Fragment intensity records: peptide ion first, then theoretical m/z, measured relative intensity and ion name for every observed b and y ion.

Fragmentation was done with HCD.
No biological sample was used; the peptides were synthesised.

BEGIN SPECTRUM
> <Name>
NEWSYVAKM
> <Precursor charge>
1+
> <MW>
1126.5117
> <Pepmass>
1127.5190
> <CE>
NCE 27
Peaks
[244.093, 57] (b2)
[278.153, 30] (y2)
[349.190, 32] (y3)
[430.172, 90] (b3)
[448.259, 50] (y4)
[517.204, 82] (b4)
[611.322, 46] (y5)
[680.267, 53] (b5)
[698.354, 39] (y6)
[779.336, 100] (b6)
[850.373, 57] (b7)
[884.433, 53] (y7)
[978.468, 13] (b8)
END SPECTRUM

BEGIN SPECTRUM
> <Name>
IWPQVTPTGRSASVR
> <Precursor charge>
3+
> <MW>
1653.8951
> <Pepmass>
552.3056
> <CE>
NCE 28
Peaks
[175.119, 2] (y1)
[300.171, 8] (b2)
[417.233, 1] (y8 2+)
[465.759, 3] (y9 2+)
[516.283, 4] (y10 2+)
[565.817, 13] (y11 2+)
[629.847, 7] (y12 2+)
[678.373, 100] (y13 2+)
[732.411, 1] (y7)
[740.899, 1] (b14 2+)
[771.413, 3] (y14 2+)
END SPECTRUM

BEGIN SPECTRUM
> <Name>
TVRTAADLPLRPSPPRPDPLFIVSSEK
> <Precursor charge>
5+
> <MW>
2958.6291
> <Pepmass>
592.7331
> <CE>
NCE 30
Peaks
[147.113, 11] (y1)
[201.123, 12] (b2)
[265.158, 2] (b5 2+)
[276.155, 3] (y2)
[357.224, 2] (b3)
[358.190, 9] (b7 2+)
[363.187, 5] (y3)
[405.224, 1] (y7 2+)
[450.219, 13] (y4)
[458.272, 2] (b4)
[510.292, 2] (y9 2+)
[529.309, 9] (b5)
[549.288, 26] (y5)
[600.346, 7] (b6)
[647.694, 14] (b18 3+)
[662.372, 15] (y6)
[679.049, 3] (y18 3+)
[680.045, 8] (b19 3+)
[711.400, 100] (y19 3+)
[715.373, 54] (b7)
[717.739, 19] (b20 3+)
[742.909, 3] (y13 2+)
[749.095, 9] (y20 3+)
[766.762, 15] (b21 3+)
[787.437, 13] (y21 3+)
[804.457, 8] (b22 3+)
[809.440, 7] (y7)
[811.116, 3] (y22 3+)
[828.457, 5] (b8)
[1019.577, 10] (y9)
END SPECTRUM

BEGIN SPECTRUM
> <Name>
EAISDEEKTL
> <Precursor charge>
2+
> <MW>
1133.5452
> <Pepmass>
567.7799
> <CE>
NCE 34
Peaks
[132.102, 17] (y1)
[201.087, 100] (b2)
[233.150, 22] (y2)
[314.171, 8] (b3)
[361.245, 44] (y3)
[367.682, 1] (y6 2+)
[401.203, 2] (b4)
[411.198, 2] (y7 2+)
[467.740, 2] (y8 2+)
[490.287, 24] (y4)
[516.230, 2] (b5)
[619.330, 21] (y5)
[645.273, 3] (b6)
[734.357, 32] (y6)
[774.315, 1] (b7)
[821.389, 97] (y7)
[902.410, 1] (b8)
[934.473, 19] (y8)
[1003.458, 3] (b9)
[1005.510, 3] (y9)
END SPECTRUM

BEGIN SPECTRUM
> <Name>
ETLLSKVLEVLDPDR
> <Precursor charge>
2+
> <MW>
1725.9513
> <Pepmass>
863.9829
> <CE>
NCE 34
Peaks
[175.119, 37] (y1)
[231.098, 10] (b2)
[344.182, 13] (b3)
[387.199, 100] (y3)
[457.266, 4] (b4)
[502.226, 6] (y4)
[592.338, 2] (y10 2+)
[615.310, 4] (y5)
[714.378, 12] (y6)
[771.461, 7] (b7)
[843.421, 11] (y7)
[956.505, 28] (y8)
[1055.573, 29] (y9)
[1183.668, 14] (y10)
[1270.700, 24] (y11)
[1383.784, 6] (y12)
END SPECTRUM

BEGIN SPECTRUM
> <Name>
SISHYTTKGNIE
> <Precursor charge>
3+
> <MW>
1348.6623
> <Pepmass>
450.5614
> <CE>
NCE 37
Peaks
[148.060, 100] (y1)
[201.123, 29] (b2)
[261.145, 12] (y2)
[288.155, 3] (b3)
[425.214, 22] (b4)
[488.248, 26] (b9 2+)
[531.764, 11] (y9 2+)
[545.270, 6] (b10 2+)
[560.304, 20] (y5)
[575.280, 5] (y10 2+)
[588.278, 18] (b5)
[661.352, 11] (y6)
[689.325, 11] (b6)
[762.399, 16] (y7)
[790.373, 7] (b7)
[925.463, 12] (y8)
[975.489, 5] (b9)
[1089.532, 2] (b10)
END SPECTRUM

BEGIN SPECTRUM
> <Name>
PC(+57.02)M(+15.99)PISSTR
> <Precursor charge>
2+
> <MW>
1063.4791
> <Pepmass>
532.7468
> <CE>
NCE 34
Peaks
[175.119, 8] (y1)
[258.091, 44] (b2)
[330.687, 4] (y6 2+)
[363.199, 4] (y3)
[404.205, 4] (y7 2+)
[405.126, 21] (b3)
[450.231, 12] (y4)
[484.220, 14] (y8 2+)
[563.315, 5] (y5)
[660.367, 100] (y6)
[807.403, 26] (y7)
[967.434, 13] (y8)
END SPECTRUM

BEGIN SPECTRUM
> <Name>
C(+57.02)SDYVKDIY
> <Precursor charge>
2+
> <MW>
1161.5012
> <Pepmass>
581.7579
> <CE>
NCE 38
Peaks
[182.081, 98] (y1)
[248.070, 41] (b2)
[295.165, 5] (y2)
[363.097, 100] (b3)
[434.679, 11] (b7 2+)
[526.160, 38] (b4)
[538.287, 35] (y4)
[625.229, 11] (b5)
[637.356, 11] (y5)
[868.351, 44] (b7)
END SPECTRUM

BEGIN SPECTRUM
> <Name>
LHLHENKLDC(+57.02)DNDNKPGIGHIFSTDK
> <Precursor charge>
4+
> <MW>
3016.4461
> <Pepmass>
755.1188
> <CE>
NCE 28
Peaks
[147.113, 22] (y1)
[251.150, 100] (b2)
[262.140, 7] (y2)
[363.187, 8] (y3)
[364.234, 37] (b3)
[424.219, 7] (y7 2+)
[436.741, 13] (b7 2+)
[450.219, 9] (y4)
[452.730, 6] (y8 2+)
[471.921, 6] (y13 3+)
[493.283, 8] (b8 2+)
[501.293, 8] (b4)
[550.796, 13] (b9 2+)
[586.309, 43] (y11 2+)
[597.288, 20] (y5)
[630.811, 10] (b10 2+)
[678.306, 5] (y18 3+)
[688.325, 18] (b11 2+)
[710.372, 13] (y6)
[744.379, 7] (b6)
[745.346, 10] (b12 2+)
[770.034, 14] (b20 3+)
[802.860, 14] (b13 2+)
[821.913, 11] (y15 2+)
[847.431, 11] (y7)
[859.881, 7] (b14 2+)
[879.426, 15] (y16 2+)
[885.414, 31] (y23 3+)
[885.763, 38] (b23 3+)
[904.452, 20] (y8)
[923.108, 31] (y24 3+)
[957.787, 7] (b25 3+)
[959.442, 14] (y17 2+)
[1016.955, 11] (y18 2+)
[1073.497, 8] (y19 2+)
[1171.611, 45] (y11)
[1259.087, 7] (y22 2+)
END SPECTRUM

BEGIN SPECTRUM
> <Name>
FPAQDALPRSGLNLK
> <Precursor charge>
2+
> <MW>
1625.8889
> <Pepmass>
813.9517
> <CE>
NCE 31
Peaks
[147.113, 43] (y1)
[245.128, 35] (b2)
[260.197, 14] (y2)
[316.166, 16] (b3)
[374.240, 7] (y3)
[444.224, 12] (b4)
[534.830, 7] (y10 2+)
[559.251, 19] (b5)
[627.336, 6] (b12 2+)
[630.288, 5] (b6)
[656.373, 18] (y12 2+)
[684.357, 29] (b13 2+)
[691.891, 27] (y13 2+)
[740.418, 100] (y14 2+)
[743.372, 18] (b7)
[884.531, 74] (y8)
[997.615, 14] (y9)
[1068.652, 31] (y10)
[1183.679, 37] (y11)
[1253.664, 9] (b12)
[1311.738, 14] (y12)
[1367.707, 12] (b13)
[1382.775, 43] (y13)
[1480.791, 6] (b14)
END SPECTRUM

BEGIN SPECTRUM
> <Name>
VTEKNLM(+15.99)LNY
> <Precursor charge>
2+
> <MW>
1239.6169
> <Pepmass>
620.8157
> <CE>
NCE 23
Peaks
[182.081, 32] (y1)
[201.123, 54] (b2)
[296.124, 79] (y2)
[330.166, 5] (b3)
[343.198, 2] (b6 2+)
[409.208, 30] (y3)
[416.715, 51] (b7 2+)
[458.261, 8] (b4)
[473.257, 30] (b8 2+)
[520.758, 3] (y8 2+)
[530.279, 89] (b9 2+)
[556.244, 15] (y4)
[571.282, 14] (y9 2+)
[572.304, 7] (b5)
[669.328, 4] (y5)
[685.388, 31] (b6)
[783.371, 4] (y6)
[832.423, 100] (b7)
[911.466, 17] (y7)
[945.507, 98] (b8)
[1040.508, 47] (y8)
[1059.550, 32] (b9)
[1141.556, 18] (y9)
END SPECTRUM